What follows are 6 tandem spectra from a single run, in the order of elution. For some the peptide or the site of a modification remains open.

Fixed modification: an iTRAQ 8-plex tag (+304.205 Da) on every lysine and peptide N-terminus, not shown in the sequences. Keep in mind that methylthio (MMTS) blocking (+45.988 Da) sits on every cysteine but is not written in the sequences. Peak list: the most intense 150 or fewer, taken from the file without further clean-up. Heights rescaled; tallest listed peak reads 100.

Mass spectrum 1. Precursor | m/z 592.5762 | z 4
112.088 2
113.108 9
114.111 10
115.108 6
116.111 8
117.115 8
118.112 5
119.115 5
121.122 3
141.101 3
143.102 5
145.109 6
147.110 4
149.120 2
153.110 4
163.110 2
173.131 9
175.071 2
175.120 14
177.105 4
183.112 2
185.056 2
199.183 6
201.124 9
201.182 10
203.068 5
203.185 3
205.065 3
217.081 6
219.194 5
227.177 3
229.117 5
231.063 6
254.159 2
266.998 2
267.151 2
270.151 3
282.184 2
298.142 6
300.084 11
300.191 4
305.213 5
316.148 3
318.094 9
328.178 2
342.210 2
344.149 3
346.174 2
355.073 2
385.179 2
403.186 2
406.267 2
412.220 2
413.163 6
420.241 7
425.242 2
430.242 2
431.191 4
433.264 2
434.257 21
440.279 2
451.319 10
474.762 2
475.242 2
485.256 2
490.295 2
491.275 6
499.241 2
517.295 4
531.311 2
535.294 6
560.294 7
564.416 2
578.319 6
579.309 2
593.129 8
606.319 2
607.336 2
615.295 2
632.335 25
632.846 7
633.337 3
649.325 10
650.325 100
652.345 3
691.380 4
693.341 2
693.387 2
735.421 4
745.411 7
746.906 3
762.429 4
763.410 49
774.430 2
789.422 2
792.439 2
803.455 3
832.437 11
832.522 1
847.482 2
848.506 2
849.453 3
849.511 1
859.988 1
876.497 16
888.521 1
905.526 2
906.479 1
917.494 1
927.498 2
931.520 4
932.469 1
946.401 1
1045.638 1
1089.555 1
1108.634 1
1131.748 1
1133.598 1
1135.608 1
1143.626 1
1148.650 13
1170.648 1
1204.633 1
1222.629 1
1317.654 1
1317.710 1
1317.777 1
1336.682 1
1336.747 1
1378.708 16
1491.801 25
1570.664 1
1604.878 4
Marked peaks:
175.120	y1 +R
762.429	y6
849.453	y7 +S
425.242	y7++
474.762	y8++ +V
531.311	y9++ +L
1148.650	y10 +S
632.335	y11++ +D
1378.708	y12 +D
1491.801	y13 +L
1604.878	y14 +L
430.242	y15++++ +L
434.257	b1 +E
535.294	b2 +T
650.325	b3 +D
763.410	b4 +L
876.497	b5 +L
485.256	y4-NH3
832.437	y7-NH3
931.520	y8-NH3
517.295	b2-H2O
745.411	b4-H2O
406.267	a1
735.421	a4
848.506	a5
175.071	internal DS-CO
183.112	internal SL-H2O
185.056	internal DS-H2O
201.124	internal SL
203.068	internal DS
217.081	internal TD
229.117	internal DL
300.084	internal DDS-H2O
300.191	internal SLV
316.148	internal DSL
318.094	internal DDS
475.242	internal FGNR
112.088	imm R-NH3
305.213	tag ion
113.108	reporter
114.111	reporter
115.108	reporter
116.111	reporter
117.115	reporter
118.112	reporter
119.115	reporter
121.122	reporter
849.511	a5 isotope
Sequence: ETDLLLDDSLVSIFGNRR - 99%
Chemical formula: C96[13C]7H171N28[15N]O34 | Calculated monoisotopic mass: 2366.2748 Da | Precursor mass error: +0.4 ppm | Protein match: Peroxiredoxin-5, mitochondrial (PRDX5, P30044) | Order taken from the database: I13-R17

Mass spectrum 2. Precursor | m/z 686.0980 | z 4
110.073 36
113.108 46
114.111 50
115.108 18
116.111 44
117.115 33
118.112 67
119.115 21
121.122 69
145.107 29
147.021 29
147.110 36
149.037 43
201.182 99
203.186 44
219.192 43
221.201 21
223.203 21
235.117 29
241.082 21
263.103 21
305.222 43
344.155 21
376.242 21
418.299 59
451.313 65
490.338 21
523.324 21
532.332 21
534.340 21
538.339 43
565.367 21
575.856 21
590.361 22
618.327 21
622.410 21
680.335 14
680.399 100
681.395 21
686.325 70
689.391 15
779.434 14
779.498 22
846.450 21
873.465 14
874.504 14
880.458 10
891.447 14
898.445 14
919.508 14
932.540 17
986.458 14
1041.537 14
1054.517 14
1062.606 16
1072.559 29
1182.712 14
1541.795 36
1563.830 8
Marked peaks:
451.313	y1 +K
532.332	y6++
1541.795	y10
418.299	b1 +L
565.367	b2 +F
680.399	b3 +D
523.324	y6-H2O++
898.445	y13-H2O++
1054.517	b7-H2O
113.108	reporter
114.111	reporter
115.108	reporter
116.111	reporter
117.115	reporter
118.112	reporter
119.115	reporter
121.122	reporter
Sequence: LFDVCGSQDFESDLDRLK - 90%
Chemical formula: C105[13C]14H189N29[15N]2O38S2 | Calculated monoisotopic mass: 2740.3662 Da | Precursor mass error: -1.2 ppm | Protein match: DNA repair protein RAD50 (RAD50, Q92878) | Order taken from the database: V4-Q8, D9-S12, D13-L17

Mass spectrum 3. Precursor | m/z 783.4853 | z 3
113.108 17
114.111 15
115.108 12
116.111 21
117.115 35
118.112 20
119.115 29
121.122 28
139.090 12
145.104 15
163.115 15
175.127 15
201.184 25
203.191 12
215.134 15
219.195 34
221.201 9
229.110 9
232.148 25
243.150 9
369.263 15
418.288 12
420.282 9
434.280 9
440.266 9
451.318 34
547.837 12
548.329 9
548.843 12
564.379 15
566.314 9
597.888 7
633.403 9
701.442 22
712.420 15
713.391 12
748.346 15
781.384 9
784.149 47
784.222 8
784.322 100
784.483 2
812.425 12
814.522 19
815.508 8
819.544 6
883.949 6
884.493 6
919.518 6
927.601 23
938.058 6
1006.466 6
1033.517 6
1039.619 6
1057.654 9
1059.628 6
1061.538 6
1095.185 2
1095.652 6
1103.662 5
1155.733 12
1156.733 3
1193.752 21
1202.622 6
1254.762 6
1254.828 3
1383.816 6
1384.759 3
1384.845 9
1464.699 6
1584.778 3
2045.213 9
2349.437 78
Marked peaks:
701.442	y6
814.522	y7 +I
927.601	y8 +I
1155.733	y10 +VE
1254.762	y11 +V
1383.816	y12 +E
369.263	b1++ +K
547.837	b4++ +EVE
1193.752	b5 +V
1039.619	y9-NH3
815.508	b9-H2O++
113.108	reporter
114.111	reporter
115.108	reporter
116.111	reporter
117.115	reporter
118.112	reporter
119.115	reporter
121.122	reporter
1156.733	y10 isotope
Sequence: KEVEVVEIIQATIIR - 99%
Chemical formula: C92[13C]14H186N26[15N]2O30 | Calculated monoisotopic mass: 2347.4300 Da | Precursor mass error: +1.7 ppm | Protein match: Major vault protein (MVP, Q14764) | Order taken from the database: E2-V3, V6-E7, Q10-R15

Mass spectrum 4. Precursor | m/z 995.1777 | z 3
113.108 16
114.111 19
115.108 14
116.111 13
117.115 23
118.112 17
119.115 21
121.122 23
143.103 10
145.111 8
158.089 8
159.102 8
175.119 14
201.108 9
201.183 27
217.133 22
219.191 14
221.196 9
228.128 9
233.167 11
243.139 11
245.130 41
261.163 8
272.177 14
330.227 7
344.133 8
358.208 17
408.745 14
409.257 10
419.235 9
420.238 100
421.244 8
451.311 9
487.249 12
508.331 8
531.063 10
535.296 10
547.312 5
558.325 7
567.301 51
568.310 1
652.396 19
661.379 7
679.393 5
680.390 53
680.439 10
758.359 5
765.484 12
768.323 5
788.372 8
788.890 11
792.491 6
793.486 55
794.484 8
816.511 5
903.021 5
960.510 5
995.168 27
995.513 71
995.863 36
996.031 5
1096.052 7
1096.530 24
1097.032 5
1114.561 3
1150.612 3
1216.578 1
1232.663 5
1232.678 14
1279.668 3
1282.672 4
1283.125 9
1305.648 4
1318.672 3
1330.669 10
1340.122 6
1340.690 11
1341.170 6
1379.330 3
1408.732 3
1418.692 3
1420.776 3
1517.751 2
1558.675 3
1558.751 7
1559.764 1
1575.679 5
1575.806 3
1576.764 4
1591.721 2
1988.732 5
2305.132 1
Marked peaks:
175.119	y1 +R
272.177	y2 +P
408.745	y6++
1232.663	y10
788.372	y13++ +PMD
420.238	b1 +D
567.301	b2 +F
680.390	b3 +L
793.486	b4 +L
158.089	y1-NH3
558.325	y4-NH3
1114.561	y9-NH3
1558.751	y13-NH3
652.396	a3
765.484	a4
217.133	internal PF-CO
245.130	internal PF
113.108	reporter
114.111	reporter
115.108	reporter
116.111	reporter
117.115	reporter
118.112	reporter
119.115	reporter
121.122	reporter
421.244	b1 isotope
568.310	b2 isotope
794.484	b4 isotope
1559.764	y13-NH3 isotope
Sequence: DFLLPFLEEPMDTEADLQFRPR - 90%
Chemical formula: C129[13C]7H207N32[15N]O40S | Calculated monoisotopic mass: 2982.5104 Da | Precursor mass error: +0.3 ppm | Protein match: 26S proteasome non-ATPase regulatory subunit 3 (PSMD3, O43242) | Order taken from the database: P5-E9, P10-D12, T13-D16, L17-R20

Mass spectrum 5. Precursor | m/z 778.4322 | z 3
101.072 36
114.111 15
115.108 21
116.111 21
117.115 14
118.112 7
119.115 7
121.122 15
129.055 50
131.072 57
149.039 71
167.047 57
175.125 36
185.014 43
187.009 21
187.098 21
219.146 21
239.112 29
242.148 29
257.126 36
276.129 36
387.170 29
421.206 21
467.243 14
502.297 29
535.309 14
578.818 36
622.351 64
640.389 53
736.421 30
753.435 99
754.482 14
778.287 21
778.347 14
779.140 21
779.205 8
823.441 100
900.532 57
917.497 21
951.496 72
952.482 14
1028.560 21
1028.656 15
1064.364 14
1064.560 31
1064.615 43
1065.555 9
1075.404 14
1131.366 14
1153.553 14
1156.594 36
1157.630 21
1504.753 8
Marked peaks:
502.297	y4
823.441	y7 +SSF
951.496	y8 +Q
1064.560	y9 +I
753.435	b4
1028.560	b6 +FQ
467.243	y8-H2O++
535.309	b2-H2O
622.351	b3-H2O
421.206	internal SSFV
114.111	reporter
115.108	reporter
116.111	reporter
117.115	reporter
118.112	reporter
119.115	reporter
121.122	reporter
1065.555	y9 isotope
Sequence: TFSLFQQLIQSSFVVER - 90%
Chemical formula: C101[13C]7H169N26[15N]O30 | Calculated monoisotopic mass: 2332.2734 Da | Precursor mass error: +0.6 ppm | Protein match: Signal transducer and activator of transcription 1-alpha/beta (STAT1, P42224) | Order taken from the database: T1-L4, F5-Q6, Q7-L8, S11-F13, V14-R17

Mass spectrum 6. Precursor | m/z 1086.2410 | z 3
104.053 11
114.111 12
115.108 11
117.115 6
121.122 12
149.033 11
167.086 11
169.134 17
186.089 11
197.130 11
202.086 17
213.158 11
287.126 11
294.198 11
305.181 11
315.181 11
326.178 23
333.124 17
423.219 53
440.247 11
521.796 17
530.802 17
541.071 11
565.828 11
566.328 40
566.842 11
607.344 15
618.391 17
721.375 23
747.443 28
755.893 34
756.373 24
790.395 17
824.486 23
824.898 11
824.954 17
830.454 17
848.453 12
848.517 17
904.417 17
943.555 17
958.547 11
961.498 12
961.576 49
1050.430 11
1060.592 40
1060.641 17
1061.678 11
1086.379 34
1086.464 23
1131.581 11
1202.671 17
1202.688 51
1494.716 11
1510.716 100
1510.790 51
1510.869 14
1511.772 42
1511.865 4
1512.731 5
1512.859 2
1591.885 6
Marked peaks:
790.395	y6
904.417	y7 +N
1510.790	y13
755.893	y13++
848.453	b5
1060.641	b7 +IV
1202.688	b9 +AA
830.454	b5-H2O
943.555	b6-H2O
333.124	internal MSN
607.344	internal PPVELA
104.053	imm M
114.111	reporter
115.108	reporter
117.115	reporter
121.122	reporter
Sequence: EAIETIVAAMSNLVPPVELANPENQFR - 60%

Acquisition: Sample species: Homo sapiens. enzyme=trypsin. The measurements were made on TripleTOF 5600.